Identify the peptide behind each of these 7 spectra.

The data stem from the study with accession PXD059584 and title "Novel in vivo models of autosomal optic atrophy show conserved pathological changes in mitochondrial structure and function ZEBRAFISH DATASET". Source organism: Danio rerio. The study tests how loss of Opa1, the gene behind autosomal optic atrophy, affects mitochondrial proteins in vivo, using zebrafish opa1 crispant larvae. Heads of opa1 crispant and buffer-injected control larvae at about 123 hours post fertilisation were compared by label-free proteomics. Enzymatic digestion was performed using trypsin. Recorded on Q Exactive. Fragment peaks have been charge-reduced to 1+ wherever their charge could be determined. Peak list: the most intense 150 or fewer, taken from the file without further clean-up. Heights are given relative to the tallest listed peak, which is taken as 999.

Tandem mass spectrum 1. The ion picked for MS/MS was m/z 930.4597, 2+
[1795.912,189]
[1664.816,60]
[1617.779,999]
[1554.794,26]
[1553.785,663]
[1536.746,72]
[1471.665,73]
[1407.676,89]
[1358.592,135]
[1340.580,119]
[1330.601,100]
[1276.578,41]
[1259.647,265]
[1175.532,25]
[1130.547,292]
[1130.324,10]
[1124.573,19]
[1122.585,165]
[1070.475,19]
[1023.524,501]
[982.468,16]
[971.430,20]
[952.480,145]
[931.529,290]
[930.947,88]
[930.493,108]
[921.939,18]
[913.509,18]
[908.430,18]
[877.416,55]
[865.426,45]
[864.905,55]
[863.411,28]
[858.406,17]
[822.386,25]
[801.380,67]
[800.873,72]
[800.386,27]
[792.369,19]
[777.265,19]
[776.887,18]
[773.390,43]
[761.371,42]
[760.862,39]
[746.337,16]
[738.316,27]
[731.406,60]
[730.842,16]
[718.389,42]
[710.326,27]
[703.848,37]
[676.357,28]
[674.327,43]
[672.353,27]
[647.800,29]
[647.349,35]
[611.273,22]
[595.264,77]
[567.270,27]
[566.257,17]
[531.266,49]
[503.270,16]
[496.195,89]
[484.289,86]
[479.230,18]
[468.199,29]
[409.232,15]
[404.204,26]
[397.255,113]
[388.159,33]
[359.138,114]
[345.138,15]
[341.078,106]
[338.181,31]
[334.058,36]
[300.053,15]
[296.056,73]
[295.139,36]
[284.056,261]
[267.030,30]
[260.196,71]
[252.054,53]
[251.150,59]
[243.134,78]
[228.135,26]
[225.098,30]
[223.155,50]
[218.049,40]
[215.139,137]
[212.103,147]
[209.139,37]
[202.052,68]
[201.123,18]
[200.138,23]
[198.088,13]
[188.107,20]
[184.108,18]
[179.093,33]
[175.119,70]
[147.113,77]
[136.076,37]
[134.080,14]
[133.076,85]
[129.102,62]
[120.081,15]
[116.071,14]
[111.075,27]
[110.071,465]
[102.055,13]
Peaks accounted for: y1 = 147.113; y2 = 260.196; y3 = 397.255; y4 = 484.289; y5 = 647.349; y6 = 718.389; y8 = 952.480; y9 = 1023.524; y10 = 1122.585; y11 = 1259.647; y12^2 = 703.848; y13^2 = 760.862; y14 = 1617.779; b2 = 243.134; b6 = 738.316; b8 = 908.430; b14^2 = 800.873; y1-H2O = 129.102; y14-CH4SO = 1553.785; y14-H2O^2 = 800.386; y15-H2O^2 = 864.905; b6-CH4SO = 674.327; b7-CH4SO = 773.390; a2 = 215.139; a6 = 710.326; p-NH3^2 = 921.939; PN-CO internal = 184.108; PN internal = 212.103; HI-CO internal = 223.155; SH internal = 225.098; HI internal = 251.150; SHI internal = 338.181; PNM[+15.9949] internal = 359.138; YSH internal = 388.159; PNM[+15.9949]H internal = 496.195; PNM[+15.9949]HV internal = 595.264; immonium E = 102.055; immonium H = 110.071; immonium F = 120.081; immonium Y = 136.076; immonium H+i = 111.075; y13^2+i = 761.371; b14^2+i = 801.380; y14-CH4SO+i = 1554.794
ID: IEPNM[+15.9949]HVASFAYSHIK 99%
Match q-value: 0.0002

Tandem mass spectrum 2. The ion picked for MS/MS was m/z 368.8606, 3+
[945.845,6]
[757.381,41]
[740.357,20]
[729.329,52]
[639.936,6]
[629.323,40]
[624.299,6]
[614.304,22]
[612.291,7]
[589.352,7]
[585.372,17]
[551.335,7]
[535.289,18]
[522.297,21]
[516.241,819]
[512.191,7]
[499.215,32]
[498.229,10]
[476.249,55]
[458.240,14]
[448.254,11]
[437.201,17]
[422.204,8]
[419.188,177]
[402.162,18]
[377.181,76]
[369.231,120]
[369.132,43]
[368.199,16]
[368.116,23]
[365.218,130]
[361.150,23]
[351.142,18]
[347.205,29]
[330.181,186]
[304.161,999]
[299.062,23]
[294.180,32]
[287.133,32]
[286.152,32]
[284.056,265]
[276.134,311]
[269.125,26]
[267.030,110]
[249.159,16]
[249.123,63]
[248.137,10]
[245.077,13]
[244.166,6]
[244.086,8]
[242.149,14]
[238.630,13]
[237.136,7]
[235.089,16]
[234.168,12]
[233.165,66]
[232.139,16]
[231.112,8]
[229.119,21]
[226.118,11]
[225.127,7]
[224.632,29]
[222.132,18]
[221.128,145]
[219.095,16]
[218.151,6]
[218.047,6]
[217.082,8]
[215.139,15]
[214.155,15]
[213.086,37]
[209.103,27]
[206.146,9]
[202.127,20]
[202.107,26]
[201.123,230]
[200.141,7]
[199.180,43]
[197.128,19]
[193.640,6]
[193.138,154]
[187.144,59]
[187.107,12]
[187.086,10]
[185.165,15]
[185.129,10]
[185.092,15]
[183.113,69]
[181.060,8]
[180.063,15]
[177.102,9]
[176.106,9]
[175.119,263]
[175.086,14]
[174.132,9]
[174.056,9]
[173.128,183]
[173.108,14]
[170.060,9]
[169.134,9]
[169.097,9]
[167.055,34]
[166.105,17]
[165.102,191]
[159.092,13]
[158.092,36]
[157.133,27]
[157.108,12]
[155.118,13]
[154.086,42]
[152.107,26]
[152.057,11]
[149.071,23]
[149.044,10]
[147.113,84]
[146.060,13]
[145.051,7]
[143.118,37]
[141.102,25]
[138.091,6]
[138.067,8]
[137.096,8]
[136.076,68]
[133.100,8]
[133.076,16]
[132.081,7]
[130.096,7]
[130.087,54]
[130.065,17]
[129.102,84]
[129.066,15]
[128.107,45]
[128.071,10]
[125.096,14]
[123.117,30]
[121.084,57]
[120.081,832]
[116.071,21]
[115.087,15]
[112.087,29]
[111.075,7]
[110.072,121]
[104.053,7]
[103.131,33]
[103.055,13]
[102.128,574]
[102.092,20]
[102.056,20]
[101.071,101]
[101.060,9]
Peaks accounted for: y1 = 175.119; y2 = 304.161; y3 = 419.188; y4 = 516.241; y5 = 629.323; y6 = 757.381; b2 = 201.123; b4 = 476.249; y1-H2O = 157.108; y1-NH3 = 158.092; y2-H2O = 286.152; y2-NH3 = 287.133; y3-NH3 = 402.162; y4-H2O = 498.229; y4-NH3 = 499.215; y6-NH3 = 740.357; b2-H2O = 183.113; b3-H2O = 330.181; b4-H2O = 458.240; a2 = 173.128; a4 = 448.254; PD-CO internal = 185.092; PD internal = 213.086; QL-CO internal = 214.155; DE-CO internal = 217.082; TF-CO internal = 221.128; TF-H2O internal = 231.112; QL internal = 242.149; DE internal = 245.077; FQ-CO internal = 248.137; TF internal = 249.123; FQ internal = 276.134; TFQ internal = 377.181; immonium Q = 101.071; immonium E = 102.056; immonium R-NH3 = 112.087; immonium F = 120.081; immonium F+i = 121.084; a2+i = 174.132; b2+i = 202.127; TF-CO internal+i = 222.132
ID: VTFQLPDER 99%
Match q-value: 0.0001

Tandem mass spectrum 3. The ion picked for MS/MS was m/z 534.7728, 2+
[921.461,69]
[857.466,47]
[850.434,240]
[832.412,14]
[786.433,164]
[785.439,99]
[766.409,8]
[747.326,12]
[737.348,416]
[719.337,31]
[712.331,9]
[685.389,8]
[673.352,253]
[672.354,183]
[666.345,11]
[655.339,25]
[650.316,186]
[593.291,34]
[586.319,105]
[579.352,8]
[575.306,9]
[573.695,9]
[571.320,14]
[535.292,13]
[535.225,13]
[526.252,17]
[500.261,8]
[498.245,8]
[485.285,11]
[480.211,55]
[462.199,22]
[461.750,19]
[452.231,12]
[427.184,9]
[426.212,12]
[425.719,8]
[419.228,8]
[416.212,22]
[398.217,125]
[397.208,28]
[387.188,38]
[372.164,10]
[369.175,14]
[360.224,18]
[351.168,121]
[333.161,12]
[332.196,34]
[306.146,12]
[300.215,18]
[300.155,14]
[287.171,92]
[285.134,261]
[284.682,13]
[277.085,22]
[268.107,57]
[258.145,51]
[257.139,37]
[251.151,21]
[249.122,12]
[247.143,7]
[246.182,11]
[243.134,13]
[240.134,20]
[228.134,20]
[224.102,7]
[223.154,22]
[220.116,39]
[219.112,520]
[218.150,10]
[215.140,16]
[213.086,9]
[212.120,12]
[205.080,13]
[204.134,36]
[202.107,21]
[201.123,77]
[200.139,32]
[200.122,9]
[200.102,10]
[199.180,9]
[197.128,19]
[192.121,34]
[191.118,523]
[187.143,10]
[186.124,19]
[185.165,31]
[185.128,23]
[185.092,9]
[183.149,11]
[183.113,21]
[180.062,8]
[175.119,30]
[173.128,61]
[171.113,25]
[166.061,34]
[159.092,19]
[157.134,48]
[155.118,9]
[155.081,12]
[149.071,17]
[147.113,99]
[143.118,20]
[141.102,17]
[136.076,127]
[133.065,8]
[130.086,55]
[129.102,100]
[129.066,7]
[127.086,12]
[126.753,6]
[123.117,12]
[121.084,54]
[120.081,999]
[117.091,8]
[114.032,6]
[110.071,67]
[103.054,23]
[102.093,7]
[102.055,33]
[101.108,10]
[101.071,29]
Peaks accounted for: y1 = 147.113; y2 = 204.134; y3 = 351.168; y4 = 480.211; y5 = 593.291; y6 = 650.316; y7 = 737.348; y7^2 = 369.175; y8 = 850.434; y8^2 = 425.719; y9 = 921.461; b2 = 219.112; b3 = 332.196; b4 = 419.228; y1-H2O = 129.102; y1-NH3 = 130.086; y2-H2O = 186.124; y3-CH4SO = 287.171; y3-H2O = 333.161; y4-CH4SO = 416.212; y4-H2O = 462.199; y6-CH4SO = 586.319; y7-CH4SO = 673.352; y7-H2O = 719.337; y8-CH4SO = 786.433; y9-CH4SO = 857.466; y9-H2O^2 = 452.231; b6-H2O = 571.320; a2 = 191.118; GL-CO internal = 143.118; AL-CO internal = 157.134; GL internal = 171.113; LS-CO internal = 173.128; LS-H2O internal = 183.113; AL internal = 185.128; LS internal = 201.123; LE-CO internal = 215.140; LSG-H2O internal = 240.134; LE internal = 243.134; LSG internal = 258.145; EM[+15.9949] internal = 277.085; GLE internal = 300.155; SGLE internal = 387.188; immonium K = 101.108; immonium E = 102.055; immonium F = 120.081; immonium F+i = 121.084; a2+i = 192.121; b2+i = 220.116
ID: FALSGLEM[+15.9949]GK 99%
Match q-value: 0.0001

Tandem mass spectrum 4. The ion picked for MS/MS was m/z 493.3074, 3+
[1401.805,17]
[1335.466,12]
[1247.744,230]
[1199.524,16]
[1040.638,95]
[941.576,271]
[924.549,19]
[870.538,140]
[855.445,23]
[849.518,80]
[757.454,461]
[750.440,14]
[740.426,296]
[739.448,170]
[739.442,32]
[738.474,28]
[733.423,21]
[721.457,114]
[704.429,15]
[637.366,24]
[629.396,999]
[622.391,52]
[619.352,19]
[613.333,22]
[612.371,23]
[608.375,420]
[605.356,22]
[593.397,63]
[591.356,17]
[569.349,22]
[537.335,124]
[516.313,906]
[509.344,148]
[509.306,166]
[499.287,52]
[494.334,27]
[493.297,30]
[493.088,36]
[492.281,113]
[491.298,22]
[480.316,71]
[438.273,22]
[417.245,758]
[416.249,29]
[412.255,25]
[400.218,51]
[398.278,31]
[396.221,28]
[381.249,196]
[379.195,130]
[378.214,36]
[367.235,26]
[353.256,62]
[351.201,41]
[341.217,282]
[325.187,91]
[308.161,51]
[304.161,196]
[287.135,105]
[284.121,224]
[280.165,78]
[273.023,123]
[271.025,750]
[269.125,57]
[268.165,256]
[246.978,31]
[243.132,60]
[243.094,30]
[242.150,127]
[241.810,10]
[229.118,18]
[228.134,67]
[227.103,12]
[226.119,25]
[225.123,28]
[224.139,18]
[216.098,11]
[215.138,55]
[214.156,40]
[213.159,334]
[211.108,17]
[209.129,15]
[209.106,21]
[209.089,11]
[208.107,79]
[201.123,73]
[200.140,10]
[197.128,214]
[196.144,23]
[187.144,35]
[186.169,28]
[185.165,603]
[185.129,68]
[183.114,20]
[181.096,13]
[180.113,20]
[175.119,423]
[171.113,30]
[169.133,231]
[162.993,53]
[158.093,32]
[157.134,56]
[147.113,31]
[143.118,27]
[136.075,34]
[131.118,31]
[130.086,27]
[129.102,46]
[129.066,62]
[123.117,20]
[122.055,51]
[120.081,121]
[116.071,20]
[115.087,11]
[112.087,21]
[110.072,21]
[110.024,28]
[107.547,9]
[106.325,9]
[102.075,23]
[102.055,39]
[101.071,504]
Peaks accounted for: y1 = 175.119; y2 = 304.161; y3 = 417.245; y3^2 = 209.129; y4 = 516.313; y5 = 629.396; y6 = 757.454; y7 = 870.538; y8 = 941.576; y9 = 1040.638; y10^2 = 569.349; b2 = 213.159; b3 = 341.217; b4 = 438.273; b5 = 537.335; b6 = 608.375; b7 = 721.457; b8 = 849.518; y1-NH3 = 158.093; y2-NH3 = 287.135; y3-NH3 = 400.218; y4-NH3 = 499.287; y5-NH3 = 612.371; y6-H2O = 739.448; y6-NH3 = 740.426; y8-NH3 = 924.549; y11-H2O = 1247.744; b7-NH3 = 704.429; a2 = 185.165; a5 = 509.344; VA-CO internal = 143.118; AL-CO internal = 157.134; PV-CO internal = 169.133; VA internal = 171.113; AL internal = 185.129; PV internal = 197.128; VQ-CO internal = 200.140; LQ-CO internal = 214.156; LE-CO internal = 215.138; LE-H2O internal = 225.123; QP internal = 226.119; VQ internal = 228.134; LQ internal = 242.150; LE internal = 243.132; PVA internal = 268.165; VQP internal = 325.187; PVAL internal = 381.249; QPVA internal = 396.221; VALQ internal = 412.255; PVALQ internal = 509.306; PVALQL internal = 622.391; immonium Q = 101.071; immonium E = 102.055; immonium R-NH3 = 112.087; immonium Q+i = 102.075; a2+i = 186.169
ID: LVQPVALQLVLER 99%
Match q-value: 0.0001

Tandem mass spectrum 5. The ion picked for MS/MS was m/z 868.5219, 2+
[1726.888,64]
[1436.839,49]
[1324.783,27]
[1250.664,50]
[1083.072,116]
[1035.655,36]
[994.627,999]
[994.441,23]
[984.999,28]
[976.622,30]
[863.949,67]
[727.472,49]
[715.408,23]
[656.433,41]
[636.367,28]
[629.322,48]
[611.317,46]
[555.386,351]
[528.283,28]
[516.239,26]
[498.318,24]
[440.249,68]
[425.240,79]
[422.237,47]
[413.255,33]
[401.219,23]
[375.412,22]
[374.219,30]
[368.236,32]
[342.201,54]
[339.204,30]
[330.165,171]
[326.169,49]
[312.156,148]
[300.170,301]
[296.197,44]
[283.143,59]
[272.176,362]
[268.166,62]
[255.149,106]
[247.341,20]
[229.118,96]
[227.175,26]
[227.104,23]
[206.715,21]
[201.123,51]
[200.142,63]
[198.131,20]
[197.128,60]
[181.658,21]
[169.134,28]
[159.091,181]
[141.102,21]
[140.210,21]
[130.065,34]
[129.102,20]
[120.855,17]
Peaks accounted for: y5 = 555.386; y6 = 656.433; y7 = 727.472; y10 = 994.627; b2 = 300.170; b3 = 413.255; b4 = 528.283; b5 = 629.322; y1-H2O = 129.102; y10-H2O = 976.622; b5-H2O = 611.317; a2 = 272.176; PV-CO internal = 169.134; PV internal = 197.128; LD-CO internal = 201.123; LL internal = 227.175; LD internal = 229.118; PAV internal = 268.166; PVV internal = 296.197; LDT-H2O internal = 312.156; LDT internal = 330.165; PAVA internal = 339.204; LLD internal = 342.201; PAVAT internal = 440.249; immonium W = 159.091; PV internal+i = 198.131
ID: WLLDTLPAVATPVVLK 99%
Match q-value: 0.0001

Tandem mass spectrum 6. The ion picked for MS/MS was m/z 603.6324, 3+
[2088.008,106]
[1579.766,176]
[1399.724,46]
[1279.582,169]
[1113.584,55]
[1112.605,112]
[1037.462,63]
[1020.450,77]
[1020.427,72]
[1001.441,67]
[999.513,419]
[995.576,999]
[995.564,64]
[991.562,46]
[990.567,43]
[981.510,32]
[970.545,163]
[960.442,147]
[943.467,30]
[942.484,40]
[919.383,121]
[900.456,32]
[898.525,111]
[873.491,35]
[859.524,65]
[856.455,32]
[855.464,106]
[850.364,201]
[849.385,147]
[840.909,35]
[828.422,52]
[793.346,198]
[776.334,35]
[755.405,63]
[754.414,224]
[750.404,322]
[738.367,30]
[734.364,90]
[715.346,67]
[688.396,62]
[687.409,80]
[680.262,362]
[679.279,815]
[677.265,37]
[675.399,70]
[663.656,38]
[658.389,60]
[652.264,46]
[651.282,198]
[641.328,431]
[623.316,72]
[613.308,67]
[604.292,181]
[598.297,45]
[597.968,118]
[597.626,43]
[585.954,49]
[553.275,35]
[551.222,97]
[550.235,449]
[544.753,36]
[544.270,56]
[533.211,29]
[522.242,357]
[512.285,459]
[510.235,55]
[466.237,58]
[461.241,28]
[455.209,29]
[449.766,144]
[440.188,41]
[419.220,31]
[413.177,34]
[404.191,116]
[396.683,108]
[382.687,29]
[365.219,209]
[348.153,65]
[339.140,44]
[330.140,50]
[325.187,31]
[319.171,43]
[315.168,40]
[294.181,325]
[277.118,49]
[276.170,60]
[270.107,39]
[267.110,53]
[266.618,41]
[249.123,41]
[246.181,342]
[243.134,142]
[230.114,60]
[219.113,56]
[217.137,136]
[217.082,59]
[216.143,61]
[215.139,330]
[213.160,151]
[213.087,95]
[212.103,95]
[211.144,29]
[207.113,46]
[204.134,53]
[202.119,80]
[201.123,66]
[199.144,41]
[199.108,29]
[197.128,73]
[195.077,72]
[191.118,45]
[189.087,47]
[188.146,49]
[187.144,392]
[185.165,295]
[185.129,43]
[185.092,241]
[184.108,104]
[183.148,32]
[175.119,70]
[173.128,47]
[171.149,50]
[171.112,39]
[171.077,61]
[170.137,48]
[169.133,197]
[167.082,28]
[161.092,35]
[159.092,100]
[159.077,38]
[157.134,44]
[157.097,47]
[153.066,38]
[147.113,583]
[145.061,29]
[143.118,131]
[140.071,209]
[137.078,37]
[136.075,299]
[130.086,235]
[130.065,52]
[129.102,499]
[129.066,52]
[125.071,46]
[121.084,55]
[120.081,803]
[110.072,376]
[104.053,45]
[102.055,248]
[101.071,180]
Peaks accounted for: y1 = 147.113; y2 = 294.181; y3 = 365.219; y4 = 512.285; y5 = 641.328; y6 = 754.414; y7 = 855.464; y8 = 942.484; y9 = 999.513; y10 = 1112.605; y15 = 1579.766; y16^2 = 840.909; b2 = 230.114; y1-H2O = 129.102; y1-NH3 = 130.086; y2-H2O = 276.170; y5-H2O = 623.316; y9-H2O = 981.510; b2-H2O = 212.103; b2-NH3 = 213.087; b3-NH3 = 270.107; b5-H2O = 413.177; b6-H2O = 550.235; b6-NH3 = 551.222; b7-H2O = 679.279; b7-NH3 = 680.262; b8-NH3 = 793.346; b8-H2O^2 = 396.683; b9-H2O = 849.385; b9-NH3 = 850.364; b11-H2O = 1037.462; b13-H2O = 1279.582; a1 = 101.071; a2 = 202.119; p-H2O^3 = 597.626; LG-CO internal = 143.118; GS internal = 145.061; TG internal = 159.077; ST-CO internal = 161.092; ST-H2O internal = 171.077; LG internal = 171.112; TL-CO internal = 187.144; ST internal = 189.087; FA-CO internal = 191.118; TL-H2O internal = 197.128; TL internal = 215.139; FA internal = 219.113; EL internal = 243.134; EF-CO internal = 249.123; HE internal = 267.110; EF internal = 277.118; GGSH internal = 339.140; EFA internal = 348.153; LEFA internal = 461.241; immonium E = 102.055; immonium H = 110.072; immonium F = 120.081; immonium F+i = 121.084; TL-CO internal+i = 188.146; TL internal+i = 216.143
ID: QTGGSHELGSTLEFAFK 99%
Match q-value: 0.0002

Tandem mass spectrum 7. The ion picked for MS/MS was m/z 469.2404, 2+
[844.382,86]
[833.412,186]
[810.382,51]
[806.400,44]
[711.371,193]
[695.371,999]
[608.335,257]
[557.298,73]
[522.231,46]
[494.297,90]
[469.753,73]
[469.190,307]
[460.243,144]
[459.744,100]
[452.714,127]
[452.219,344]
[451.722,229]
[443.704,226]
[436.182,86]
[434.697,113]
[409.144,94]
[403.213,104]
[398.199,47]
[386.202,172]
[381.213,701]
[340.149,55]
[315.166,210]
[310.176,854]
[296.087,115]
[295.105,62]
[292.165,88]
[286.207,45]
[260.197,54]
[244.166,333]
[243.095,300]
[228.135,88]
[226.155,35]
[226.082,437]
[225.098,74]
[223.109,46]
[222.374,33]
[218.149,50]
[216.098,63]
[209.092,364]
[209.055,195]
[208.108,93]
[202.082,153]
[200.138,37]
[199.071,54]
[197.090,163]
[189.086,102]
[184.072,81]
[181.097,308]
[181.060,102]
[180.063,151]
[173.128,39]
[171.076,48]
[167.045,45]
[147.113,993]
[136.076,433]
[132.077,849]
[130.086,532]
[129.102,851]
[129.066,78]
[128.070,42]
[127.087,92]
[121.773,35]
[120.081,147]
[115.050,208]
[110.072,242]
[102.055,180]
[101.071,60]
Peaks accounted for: y1 = 147.113; y2 = 310.176; y3 = 381.213; y4 = 494.297; y5 = 608.335; y6 = 695.371; y1-H2O = 129.102; y1-NH3 = 130.086; y2-H2O = 292.165; y7-NH3 = 806.400; y7-H2O^2 = 403.213; b2-H2O = 225.098; b2-NH3 = 226.082; SN-H2O internal = 184.072; NI-CO internal = 200.138; SN internal = 202.082; QS internal = 216.098; NI internal = 228.135; SNI internal = 315.166; SNIA internal = 386.202; immonium Q = 101.071; immonium Y = 136.076
ID: NQSNIAYK 99%
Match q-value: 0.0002